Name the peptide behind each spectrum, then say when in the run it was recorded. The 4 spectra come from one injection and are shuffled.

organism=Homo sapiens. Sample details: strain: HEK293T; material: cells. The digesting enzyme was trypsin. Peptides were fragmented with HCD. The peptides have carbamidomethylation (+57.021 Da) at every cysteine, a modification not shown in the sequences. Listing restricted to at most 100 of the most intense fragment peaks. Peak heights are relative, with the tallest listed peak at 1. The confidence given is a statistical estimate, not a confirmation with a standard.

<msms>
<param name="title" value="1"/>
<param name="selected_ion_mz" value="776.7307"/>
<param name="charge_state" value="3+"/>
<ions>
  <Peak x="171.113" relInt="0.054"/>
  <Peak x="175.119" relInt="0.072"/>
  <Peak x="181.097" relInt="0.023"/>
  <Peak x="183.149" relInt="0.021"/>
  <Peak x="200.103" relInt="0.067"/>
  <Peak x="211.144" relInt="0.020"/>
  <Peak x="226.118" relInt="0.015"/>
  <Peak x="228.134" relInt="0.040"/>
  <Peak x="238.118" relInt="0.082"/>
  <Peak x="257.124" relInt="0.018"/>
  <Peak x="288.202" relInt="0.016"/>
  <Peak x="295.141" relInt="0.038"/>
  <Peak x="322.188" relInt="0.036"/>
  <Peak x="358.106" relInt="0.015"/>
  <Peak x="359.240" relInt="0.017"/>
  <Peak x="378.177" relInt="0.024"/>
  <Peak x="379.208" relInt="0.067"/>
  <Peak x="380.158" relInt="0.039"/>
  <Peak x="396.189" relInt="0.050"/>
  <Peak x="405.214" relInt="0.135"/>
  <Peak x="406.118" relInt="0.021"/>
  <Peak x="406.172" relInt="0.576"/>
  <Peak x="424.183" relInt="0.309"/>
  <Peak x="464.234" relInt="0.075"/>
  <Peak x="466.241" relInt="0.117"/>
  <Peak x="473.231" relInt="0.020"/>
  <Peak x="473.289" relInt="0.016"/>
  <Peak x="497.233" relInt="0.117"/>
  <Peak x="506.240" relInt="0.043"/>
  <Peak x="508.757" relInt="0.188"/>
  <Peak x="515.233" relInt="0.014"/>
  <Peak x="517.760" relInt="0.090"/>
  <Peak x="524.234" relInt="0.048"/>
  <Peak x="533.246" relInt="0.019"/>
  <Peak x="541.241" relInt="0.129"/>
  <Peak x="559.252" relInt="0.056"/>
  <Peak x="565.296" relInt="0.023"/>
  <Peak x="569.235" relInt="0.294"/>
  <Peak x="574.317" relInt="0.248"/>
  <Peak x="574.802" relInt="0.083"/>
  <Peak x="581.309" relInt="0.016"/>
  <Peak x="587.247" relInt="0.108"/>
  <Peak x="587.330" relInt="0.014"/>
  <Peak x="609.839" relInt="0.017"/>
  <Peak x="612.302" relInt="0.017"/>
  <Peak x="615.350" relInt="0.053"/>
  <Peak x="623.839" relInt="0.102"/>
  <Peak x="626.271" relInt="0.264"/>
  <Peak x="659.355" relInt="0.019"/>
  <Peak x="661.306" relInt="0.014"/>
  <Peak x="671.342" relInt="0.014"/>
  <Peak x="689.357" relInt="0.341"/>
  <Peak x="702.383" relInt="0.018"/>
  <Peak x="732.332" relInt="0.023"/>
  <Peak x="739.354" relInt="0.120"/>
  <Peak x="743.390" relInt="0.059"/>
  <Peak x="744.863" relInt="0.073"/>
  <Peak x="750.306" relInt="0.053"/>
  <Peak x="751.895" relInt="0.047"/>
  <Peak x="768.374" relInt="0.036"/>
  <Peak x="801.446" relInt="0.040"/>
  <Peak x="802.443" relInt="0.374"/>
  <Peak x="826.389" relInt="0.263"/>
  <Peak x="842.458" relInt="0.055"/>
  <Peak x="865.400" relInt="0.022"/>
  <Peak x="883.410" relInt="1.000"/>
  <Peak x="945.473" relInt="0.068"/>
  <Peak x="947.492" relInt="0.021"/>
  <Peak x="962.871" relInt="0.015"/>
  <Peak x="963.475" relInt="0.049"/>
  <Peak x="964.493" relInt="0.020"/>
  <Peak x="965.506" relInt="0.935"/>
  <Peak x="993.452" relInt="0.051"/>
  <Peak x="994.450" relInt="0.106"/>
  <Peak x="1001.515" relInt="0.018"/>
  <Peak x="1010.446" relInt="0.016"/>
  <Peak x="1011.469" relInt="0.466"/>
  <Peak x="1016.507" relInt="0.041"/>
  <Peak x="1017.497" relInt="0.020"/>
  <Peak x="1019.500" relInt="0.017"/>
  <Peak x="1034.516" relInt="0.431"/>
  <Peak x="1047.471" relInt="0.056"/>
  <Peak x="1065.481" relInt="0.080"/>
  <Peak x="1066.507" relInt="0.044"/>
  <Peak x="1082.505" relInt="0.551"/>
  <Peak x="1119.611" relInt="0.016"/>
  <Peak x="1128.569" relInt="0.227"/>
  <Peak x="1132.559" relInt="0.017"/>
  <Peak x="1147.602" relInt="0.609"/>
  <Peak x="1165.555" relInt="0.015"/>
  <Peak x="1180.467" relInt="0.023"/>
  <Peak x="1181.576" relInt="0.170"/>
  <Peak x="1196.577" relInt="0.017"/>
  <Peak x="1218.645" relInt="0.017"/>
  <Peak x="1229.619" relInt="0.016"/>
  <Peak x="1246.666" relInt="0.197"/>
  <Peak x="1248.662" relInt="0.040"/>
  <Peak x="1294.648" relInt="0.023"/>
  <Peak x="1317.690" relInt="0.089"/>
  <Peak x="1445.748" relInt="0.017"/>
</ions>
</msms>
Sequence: KFEPLSSSSALVAQGSLCSGFR
Confidence in the match: 99%
Interpreted peaks:
171.113  internal VA
175.119  y1
183.149  internal PL-28
200.103  internal AQ
211.144  internal PL
257.124  internal AQG
322.188  y2
379.208  y3
405.214  b3
466.241  y4
497.233  y9-18^2
506.240  y9^2
508.757  b10-18^2
517.760  b10^2
533.246  y10-17^2
565.296  b11-18^2
615.350  b5
623.839  b12^2
626.271  y5
659.355  b13^2
702.383  b6
739.354  y6
743.390  b15-17^2
751.895  b15^2
826.389  y7
865.400  y8-18
883.410  y8
945.473  b9-18
963.475  b9
993.452  y9-18
994.450  y9-17
1011.469  y9
1016.507  b10-18
1017.497  b10-17
1034.516  b10
1065.481  y10-17
1082.505  y10
1119.611  a11
1147.602  b11
1181.576  y11
1246.666  b12
1294.648  y12
Retention time: 112.2 min

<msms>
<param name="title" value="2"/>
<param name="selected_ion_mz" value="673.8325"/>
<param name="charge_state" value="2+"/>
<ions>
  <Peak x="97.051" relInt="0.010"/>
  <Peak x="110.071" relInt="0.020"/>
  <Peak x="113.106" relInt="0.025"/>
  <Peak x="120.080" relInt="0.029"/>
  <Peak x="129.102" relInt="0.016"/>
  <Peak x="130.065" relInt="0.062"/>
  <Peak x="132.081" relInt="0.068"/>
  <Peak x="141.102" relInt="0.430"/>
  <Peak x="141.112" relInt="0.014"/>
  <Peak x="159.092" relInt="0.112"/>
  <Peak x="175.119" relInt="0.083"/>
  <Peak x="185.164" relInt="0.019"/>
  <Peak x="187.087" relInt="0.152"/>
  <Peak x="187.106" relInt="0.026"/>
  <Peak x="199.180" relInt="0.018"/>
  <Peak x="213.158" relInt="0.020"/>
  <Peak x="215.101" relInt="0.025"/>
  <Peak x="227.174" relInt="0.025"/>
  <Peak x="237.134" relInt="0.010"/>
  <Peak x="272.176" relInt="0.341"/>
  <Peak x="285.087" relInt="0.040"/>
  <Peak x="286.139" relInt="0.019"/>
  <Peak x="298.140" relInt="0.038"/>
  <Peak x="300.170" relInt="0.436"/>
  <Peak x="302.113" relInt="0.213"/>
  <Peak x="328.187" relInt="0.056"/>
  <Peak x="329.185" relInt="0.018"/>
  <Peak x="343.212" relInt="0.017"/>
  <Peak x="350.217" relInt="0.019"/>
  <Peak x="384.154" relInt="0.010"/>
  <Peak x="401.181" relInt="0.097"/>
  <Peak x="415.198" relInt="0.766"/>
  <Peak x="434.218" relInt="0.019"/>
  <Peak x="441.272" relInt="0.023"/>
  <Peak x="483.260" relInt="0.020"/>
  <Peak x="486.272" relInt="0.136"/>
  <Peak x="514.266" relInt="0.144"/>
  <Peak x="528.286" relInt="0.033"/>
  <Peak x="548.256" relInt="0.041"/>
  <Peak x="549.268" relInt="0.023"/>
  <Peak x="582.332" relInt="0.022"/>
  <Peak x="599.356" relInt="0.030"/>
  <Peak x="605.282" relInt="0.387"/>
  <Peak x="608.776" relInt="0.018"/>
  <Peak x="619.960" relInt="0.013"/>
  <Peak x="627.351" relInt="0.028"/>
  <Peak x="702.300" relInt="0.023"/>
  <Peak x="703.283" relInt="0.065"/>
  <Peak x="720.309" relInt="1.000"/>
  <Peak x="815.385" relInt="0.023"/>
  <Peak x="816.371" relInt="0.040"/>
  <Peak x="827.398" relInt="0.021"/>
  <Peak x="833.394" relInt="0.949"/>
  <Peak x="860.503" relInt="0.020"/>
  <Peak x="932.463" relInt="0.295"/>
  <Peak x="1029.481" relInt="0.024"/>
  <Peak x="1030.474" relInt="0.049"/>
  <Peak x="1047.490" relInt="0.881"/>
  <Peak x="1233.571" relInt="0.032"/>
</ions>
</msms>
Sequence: LWDVLN(deam)GNCVR
Confidence in the match: 99%
Interpreted peaks:
159.092  immonium W
175.119  y1
185.164  internal VL-28
187.106  internal DV-28
213.158  internal VL
215.101  internal DV
272.176  a2
286.139  internal LN(deam)G
300.170  b2
302.113  internal WD
328.187  internal DVL
401.181  internal WDV
415.198  b3
434.218  y3
486.272  a4
514.266  b4
548.256  y4
599.356  a5
605.282  y5
608.776  y10-17^2
627.351  b5
703.283  y6-17
720.309  y6
816.371  y7-17
833.394  y7
932.463  y8
1029.481  y9-18
1047.490  y9
1233.571  y10
Retention time: 99.2 min

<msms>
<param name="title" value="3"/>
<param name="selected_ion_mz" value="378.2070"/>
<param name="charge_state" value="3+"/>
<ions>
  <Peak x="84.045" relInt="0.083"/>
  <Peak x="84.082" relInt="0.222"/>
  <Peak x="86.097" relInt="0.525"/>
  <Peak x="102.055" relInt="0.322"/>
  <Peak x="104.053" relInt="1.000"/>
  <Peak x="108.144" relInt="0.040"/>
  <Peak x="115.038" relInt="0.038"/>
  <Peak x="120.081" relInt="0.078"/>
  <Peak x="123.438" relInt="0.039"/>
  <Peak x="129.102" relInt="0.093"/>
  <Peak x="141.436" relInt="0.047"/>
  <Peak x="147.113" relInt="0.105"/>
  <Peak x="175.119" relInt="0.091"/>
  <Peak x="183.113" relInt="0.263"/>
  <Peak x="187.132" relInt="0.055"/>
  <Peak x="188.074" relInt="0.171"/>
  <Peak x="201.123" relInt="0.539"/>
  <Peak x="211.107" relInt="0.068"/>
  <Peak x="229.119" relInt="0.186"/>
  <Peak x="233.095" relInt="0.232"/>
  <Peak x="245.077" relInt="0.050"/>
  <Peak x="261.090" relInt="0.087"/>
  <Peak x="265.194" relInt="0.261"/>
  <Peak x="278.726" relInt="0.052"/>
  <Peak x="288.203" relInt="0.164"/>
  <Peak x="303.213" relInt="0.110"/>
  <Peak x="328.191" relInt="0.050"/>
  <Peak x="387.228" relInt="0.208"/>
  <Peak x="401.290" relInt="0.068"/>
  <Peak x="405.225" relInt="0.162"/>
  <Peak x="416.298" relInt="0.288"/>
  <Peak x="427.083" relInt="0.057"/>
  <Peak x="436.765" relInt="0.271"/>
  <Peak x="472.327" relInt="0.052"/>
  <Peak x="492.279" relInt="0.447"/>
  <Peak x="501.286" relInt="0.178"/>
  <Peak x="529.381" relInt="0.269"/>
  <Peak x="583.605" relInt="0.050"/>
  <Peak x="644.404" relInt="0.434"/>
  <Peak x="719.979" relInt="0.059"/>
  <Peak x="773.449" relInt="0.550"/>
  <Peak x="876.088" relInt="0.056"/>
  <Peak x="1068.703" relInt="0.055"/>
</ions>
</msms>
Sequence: MEVEDLLRK
Confidence in the match: 99%
Interpreted peaks:
84.045  immonium E-18
84.082  immonium K-17
86.097  immonium L/I
102.055  immonium E
104.053  immonium M
129.102  y1-18
147.113  y1
201.123  internal EV-28
211.107  internal EV-18
229.119  internal EV
233.095  a2
245.077  internal ED
261.090  b2
265.194  y4^2
303.213  y2
387.228  y6^2
416.298  y3
436.765  y7^2
492.279  y8-18^2
501.286  y8^2
529.381  y4
644.404  y5
773.449  y6
Retention time: 81.8 min

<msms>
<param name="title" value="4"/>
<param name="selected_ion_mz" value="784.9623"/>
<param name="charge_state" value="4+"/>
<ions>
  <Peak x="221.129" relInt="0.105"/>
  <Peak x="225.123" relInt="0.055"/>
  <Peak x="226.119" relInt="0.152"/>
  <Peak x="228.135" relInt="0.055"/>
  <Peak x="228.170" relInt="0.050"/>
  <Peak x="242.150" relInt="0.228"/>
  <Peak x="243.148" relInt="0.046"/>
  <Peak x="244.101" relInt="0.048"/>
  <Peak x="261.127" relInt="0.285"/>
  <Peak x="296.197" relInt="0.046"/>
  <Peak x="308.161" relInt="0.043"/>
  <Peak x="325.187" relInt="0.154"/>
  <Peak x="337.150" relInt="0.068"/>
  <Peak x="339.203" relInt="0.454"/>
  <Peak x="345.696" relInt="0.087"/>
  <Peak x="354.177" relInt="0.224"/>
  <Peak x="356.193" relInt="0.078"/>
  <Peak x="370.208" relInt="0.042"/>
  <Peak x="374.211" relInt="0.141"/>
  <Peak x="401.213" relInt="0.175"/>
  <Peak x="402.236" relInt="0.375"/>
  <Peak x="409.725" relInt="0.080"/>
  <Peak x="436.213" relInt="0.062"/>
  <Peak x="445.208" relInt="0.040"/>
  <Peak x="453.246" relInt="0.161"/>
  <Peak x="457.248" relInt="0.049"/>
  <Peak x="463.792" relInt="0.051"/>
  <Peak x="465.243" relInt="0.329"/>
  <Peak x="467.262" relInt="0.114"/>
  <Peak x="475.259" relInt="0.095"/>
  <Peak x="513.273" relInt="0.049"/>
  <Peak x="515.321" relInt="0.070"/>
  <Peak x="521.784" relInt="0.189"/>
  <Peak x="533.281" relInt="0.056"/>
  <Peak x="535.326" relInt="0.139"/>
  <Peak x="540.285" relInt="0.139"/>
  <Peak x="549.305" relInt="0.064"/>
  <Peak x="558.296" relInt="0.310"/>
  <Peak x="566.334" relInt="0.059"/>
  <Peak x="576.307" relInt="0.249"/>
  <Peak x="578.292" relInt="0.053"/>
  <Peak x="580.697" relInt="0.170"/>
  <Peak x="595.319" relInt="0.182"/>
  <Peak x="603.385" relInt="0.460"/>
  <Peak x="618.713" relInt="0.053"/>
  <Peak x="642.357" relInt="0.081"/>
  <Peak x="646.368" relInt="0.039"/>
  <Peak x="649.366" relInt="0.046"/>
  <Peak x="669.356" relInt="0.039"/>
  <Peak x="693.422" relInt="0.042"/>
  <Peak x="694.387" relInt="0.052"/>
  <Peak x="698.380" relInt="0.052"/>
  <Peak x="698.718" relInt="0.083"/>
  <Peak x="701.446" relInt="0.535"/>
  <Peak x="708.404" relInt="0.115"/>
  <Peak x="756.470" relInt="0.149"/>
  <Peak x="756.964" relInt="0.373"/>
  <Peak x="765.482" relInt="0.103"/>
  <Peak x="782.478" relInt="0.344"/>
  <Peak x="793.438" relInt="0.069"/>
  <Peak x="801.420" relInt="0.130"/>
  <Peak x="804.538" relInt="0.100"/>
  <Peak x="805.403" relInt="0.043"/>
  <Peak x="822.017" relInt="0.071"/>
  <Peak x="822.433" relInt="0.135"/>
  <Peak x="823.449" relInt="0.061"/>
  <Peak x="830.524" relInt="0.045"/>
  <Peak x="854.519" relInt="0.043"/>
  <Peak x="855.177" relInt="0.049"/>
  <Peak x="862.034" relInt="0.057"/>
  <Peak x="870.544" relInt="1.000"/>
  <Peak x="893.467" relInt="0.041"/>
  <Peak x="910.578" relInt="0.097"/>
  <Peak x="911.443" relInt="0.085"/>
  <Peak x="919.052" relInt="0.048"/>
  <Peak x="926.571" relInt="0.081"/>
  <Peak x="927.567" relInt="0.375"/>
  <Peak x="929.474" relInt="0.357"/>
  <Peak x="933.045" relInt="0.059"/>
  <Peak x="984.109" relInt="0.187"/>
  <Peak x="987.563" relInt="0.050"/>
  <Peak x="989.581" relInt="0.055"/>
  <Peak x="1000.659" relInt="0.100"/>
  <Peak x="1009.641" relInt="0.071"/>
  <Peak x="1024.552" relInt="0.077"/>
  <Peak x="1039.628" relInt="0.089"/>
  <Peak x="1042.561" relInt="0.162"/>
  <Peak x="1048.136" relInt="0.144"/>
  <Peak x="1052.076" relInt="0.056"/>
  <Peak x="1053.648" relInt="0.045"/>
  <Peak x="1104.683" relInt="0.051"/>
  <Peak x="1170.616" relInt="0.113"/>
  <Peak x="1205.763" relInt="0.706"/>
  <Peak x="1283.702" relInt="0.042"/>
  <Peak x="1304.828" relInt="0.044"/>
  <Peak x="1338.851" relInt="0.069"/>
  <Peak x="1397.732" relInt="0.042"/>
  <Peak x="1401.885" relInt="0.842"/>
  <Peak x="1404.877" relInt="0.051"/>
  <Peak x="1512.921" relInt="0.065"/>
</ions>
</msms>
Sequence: IM(ox)LTTPQQIQLNPLQPVPVVKPAVLPGTK
Confidence in the match: 99%
Interpreted peaks:
226.119  internal PQ
228.135  internal LN
228.170  internal VK
242.150  internal QI
261.127  b2
296.197  internal VPV
325.187  internal LNP
339.203  internal PLQ
354.177  internal PQQ
356.193  internal QLN
370.208  internal QQI
374.211  b3
402.236  y4
453.246  internal QLNP
457.248  b4-18
467.262  internal PQQI
475.259  b4
515.321  y5
535.326  internal PLQPV
558.296  b5-18
576.307  b5
580.697  y17^3
595.319  internal PQQIQ
603.385  y12^2
618.713  y18^3
701.446  y14^2
708.404  internal PQQIQL
756.470  y15-18^2
756.964  y15-17^2
765.482  y15^2
782.478  y8
801.420  b7
822.017  y16^2
854.519  y24^3
862.034  y17-17^2
870.544  y17^2
910.578  y9
919.052  y18-17^2
927.567  y18^2
929.474  b8
984.109  y19^2
1009.641  y10
1024.552  b9-18
1039.628  y20-17^2
1042.561  b9
1048.136  y20^2
1104.683  y21^2
1170.616  b10
1205.763  y12
1283.702  b11
1304.828  y13
1401.885  y14
1512.921  y15-17
Retention time: 134.5 min